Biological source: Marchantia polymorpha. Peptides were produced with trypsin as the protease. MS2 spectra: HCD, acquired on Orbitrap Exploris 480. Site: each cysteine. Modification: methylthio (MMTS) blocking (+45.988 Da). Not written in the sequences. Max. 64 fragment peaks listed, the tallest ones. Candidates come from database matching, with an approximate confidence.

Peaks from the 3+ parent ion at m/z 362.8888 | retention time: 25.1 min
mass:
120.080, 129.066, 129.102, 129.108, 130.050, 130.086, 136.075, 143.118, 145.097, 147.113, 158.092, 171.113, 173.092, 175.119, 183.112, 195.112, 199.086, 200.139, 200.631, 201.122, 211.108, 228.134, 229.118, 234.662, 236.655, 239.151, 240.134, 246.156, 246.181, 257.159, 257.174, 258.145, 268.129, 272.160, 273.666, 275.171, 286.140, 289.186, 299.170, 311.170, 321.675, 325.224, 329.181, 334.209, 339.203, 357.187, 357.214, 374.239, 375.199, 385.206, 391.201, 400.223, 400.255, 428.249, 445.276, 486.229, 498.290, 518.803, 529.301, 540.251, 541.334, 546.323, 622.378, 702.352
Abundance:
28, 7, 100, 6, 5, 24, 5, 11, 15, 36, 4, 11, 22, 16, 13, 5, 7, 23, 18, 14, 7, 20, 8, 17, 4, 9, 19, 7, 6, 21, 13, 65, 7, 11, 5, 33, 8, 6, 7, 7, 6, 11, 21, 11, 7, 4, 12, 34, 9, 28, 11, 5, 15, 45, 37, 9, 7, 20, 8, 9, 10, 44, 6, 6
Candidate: AKEVITAVQK
How sure: confident
Elemental formula: C48H87N13O15; Precursor error: +0.1 ppm; Backbone bonds with an ion: 8 of 9; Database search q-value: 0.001; Source protein: Small ribosomal subunit protein uS5c (AXG93_4346s1010, A0A176WU79)
Ion assignments:
ion	m/z
y1	147.113
y2	275.171
y3	374.239
y4	445.276
y5	546.323
y5++	273.666
b2	200.139
b3	329.181
b4	428.249
b5	541.334
b7++	357.214
y1-H2O	129.102
y1-NH3	130.086
y2-H2O	257.159
y2-NH3	258.145
y5-NH3	529.301
b2-NH3	183.112
b3-H2O	311.170
a4	400.255
AV-CO internal	143.118
TA-CO internal	145.097
AV internal	171.113
TA internal	173.092
EV-CO internal	201.122
EV-H2O internal	211.108
VQ internal	228.134
EV internal	229.118
TAV internal	272.160
AVQ internal	299.170